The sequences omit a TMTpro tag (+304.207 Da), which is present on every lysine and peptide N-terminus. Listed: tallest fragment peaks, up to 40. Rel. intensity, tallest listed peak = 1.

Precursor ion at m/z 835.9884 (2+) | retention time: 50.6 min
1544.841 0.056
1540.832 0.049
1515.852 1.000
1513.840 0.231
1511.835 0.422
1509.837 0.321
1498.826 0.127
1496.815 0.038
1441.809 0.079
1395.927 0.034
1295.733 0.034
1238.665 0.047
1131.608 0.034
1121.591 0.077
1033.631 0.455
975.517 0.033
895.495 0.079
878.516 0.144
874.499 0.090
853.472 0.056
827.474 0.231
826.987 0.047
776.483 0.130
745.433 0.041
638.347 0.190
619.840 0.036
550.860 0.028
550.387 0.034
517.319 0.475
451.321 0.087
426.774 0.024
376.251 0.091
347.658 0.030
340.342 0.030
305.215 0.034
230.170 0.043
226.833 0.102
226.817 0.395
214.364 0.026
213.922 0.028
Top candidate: AFDTRPEVK (confidence 0.98)
Modified residues: only the fixed ones
Chemical formula: C63[13C]14H125N15[15N]4O21
Precursor error: -1.6 ppm
Intensity explained: 36%
Backbone bonds with an ion: 5 of 8
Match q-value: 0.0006
Fragment matches: y6++ = 517.319; y6 = 1033.631; precursor-NH3++ = 827.474; b3 = 638.347; y4 = 776.483; b1 = 376.251; y1 = 451.321; b5 = 895.495; b7 = 1121.591; precursor-H2O++ = 826.987; y8 = 1295.733; intact tag = 305.215; y2 = 550.387; b6-NH3 = 975.517

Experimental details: Proteolysis: trypsin. The instrument was Orbitrap Fusion Lumos.